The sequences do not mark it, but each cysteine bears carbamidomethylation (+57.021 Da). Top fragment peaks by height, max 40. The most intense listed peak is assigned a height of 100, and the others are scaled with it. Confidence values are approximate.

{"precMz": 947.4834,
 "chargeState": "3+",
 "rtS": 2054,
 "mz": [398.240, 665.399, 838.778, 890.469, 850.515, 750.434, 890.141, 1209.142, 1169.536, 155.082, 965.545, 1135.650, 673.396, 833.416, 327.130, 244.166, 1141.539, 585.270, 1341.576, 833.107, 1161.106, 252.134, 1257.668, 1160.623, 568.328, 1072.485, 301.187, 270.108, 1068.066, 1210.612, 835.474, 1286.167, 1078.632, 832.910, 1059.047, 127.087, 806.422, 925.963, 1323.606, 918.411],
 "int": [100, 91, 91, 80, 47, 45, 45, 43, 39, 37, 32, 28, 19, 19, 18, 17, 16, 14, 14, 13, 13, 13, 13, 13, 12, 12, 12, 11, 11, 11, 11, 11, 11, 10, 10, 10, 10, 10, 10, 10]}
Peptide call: GDPGPPGQSGRDGYPGPLGLDGKPGLPGPK, 99%
Molecular formula: C125H194N36O40 | Precursor mass error: +1.1 ppm | Bonds covered: 14 of 29
Fragment matches: 127.087 is PG-28 internal, 155.082 is PG internal, 244.166 is y2, 252.134 is PGP internal, 270.108 is b3, 301.187 is y3, 327.130 is b4, 398.240 is y4, 568.328 is y12^2, 665.399 is y7, 673.396 is y14^2, 750.434 is y16^2, 850.515 is y9, 965.545 is y10, 1068.066 is y22^2, 1078.632 is y11, 1135.650 is y12, 1209.142 is y25^2, 1257.668 is y26^2, 1286.167 is y27^2, 1341.576 is b14

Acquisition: Conditions of this sample: run type: standard. Fragmentation technique: HCD. The sample consists of synthetic peptides.